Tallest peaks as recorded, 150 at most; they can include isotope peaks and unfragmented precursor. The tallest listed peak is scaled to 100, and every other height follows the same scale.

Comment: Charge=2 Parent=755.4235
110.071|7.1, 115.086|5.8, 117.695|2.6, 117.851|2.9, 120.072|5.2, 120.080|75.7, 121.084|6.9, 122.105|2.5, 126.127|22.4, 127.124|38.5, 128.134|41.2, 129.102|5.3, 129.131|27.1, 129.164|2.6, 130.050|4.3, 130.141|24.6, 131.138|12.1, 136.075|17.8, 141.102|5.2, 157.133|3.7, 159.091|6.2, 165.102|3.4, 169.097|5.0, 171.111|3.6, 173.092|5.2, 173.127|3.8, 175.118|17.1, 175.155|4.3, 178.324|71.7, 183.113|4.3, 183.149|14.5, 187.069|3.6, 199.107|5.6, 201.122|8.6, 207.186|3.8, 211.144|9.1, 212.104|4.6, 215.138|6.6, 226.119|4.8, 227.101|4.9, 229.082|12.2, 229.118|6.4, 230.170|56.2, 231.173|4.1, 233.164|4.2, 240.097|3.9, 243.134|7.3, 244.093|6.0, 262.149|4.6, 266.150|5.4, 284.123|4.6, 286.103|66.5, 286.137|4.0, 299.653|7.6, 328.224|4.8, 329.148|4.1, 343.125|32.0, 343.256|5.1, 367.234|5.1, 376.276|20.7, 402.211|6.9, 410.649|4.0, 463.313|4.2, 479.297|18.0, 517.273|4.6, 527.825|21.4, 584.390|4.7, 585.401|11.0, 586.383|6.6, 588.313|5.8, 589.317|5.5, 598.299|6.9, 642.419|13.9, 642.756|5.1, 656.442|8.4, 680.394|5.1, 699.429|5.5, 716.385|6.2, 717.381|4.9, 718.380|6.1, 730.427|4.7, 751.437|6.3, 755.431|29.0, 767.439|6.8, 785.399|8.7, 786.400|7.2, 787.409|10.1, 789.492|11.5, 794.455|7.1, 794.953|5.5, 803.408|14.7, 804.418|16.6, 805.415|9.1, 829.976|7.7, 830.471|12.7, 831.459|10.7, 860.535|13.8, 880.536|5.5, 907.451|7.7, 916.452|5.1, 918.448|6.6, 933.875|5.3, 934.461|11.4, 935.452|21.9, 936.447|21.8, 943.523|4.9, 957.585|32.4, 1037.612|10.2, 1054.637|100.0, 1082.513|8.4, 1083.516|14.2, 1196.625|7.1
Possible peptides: {"[+42.0106]-GEGGLPPAFQLLLR": "almost certain"}
Calculated monoisotopic mass: 1508.8351 Da | Error: -1.8 ppm | Share of listed intensity explained: 43% | Bond coverage: 8 of 13 | Source protein: Ankyrin repeat and SAM domain-containing protein 6 (ANKS6, Q68DC2) | Location: 2-15 | Taxon: Homo sapiens | Neutral mass: 1508.832 Da | Stretches of unproven order: G1-E2, F9-L13
Peak annotations: 120.080 Imm-F, 121.084 Imm-F iso1, 126.127 reporter, 127.124 reporter, 128.134 reporter, 129.131 reporter, 130.141 reporter, 131.138 reporter, 175.118 y1, 229.082 b2, 244.093 internal EGG, 266.150 internal PPA, 286.103 b3, 343.125 b4, 479.297 y8++, 527.825 y9++, 789.492 y6, 860.535 y7, 957.585 y8, 1037.612 y9-NH3, 1054.637 y9

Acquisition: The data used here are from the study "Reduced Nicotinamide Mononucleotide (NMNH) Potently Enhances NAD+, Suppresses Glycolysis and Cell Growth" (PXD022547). The sample material stems from Homo sapiens. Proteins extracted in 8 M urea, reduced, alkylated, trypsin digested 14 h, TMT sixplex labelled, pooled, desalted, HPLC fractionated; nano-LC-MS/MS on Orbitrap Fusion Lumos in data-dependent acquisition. Recorded for this sample: material: cultured cells. The protease here was trypsin. Instrument used: Orbitrap Fusion Lumos. Fragmentation used: HCD.